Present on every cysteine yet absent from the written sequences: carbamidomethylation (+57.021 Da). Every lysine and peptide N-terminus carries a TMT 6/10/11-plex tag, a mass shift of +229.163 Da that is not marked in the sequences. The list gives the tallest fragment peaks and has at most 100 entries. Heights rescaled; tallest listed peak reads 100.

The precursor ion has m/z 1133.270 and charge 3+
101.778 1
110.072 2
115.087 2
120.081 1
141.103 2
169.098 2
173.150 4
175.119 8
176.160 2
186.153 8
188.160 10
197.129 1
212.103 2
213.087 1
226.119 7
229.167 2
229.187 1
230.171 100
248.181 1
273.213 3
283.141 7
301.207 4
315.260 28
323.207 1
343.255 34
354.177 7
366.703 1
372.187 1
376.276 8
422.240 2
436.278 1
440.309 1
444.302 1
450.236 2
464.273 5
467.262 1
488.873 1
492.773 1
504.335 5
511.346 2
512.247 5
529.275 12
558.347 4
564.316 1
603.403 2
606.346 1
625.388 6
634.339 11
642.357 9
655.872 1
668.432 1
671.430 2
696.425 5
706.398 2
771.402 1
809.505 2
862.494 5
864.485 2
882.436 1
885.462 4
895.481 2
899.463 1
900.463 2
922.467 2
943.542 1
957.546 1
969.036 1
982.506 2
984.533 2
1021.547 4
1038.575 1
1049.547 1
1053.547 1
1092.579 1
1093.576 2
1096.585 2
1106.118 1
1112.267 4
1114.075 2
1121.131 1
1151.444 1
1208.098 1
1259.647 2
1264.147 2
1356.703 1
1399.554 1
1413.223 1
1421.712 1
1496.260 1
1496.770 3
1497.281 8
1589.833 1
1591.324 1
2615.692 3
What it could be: {"LPANALLGEENKGFYYLM[Oxidation]QELPQER": "confident, 99%"}
Modifications: oxidation on M18; Share of listed intensity explained: 57%; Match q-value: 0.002; Source protein: Long-chain specific acyl-CoA dehydrogenase, mitochondrial (Acadl, P51174); Residues: 268-292; Residues the ladder does not order: L7-Y15, Y16-M18, P22-E24
Marked peaks: 120.08 F immonium | 175.12 y1 | 230.17 whole tag | 283.14 int. PAN | 315.26 a1 | 343.26 b1 | 354.18 int. PANA | 440.31 b2 | 450.24 y7^2 | 467.26 int. PANAL | 511.35 b3 | 512.25 y4-NH3 | 529.28 y4 | 625.39 b4 | 642.36 y5 | 668.43 a5 | 696.43 b5 | 771.40 y6 | 809.51 b6 | 882.44 y7-NH3 | 899.46 y7 | 1038.58 b15^2 | 1421.71 y11-CH4SO

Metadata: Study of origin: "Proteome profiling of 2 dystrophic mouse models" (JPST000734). Sample from Mus musculus. Protease for the digest: trypsin. The instrument was Q Exactive, and the fragmentation method was HCD.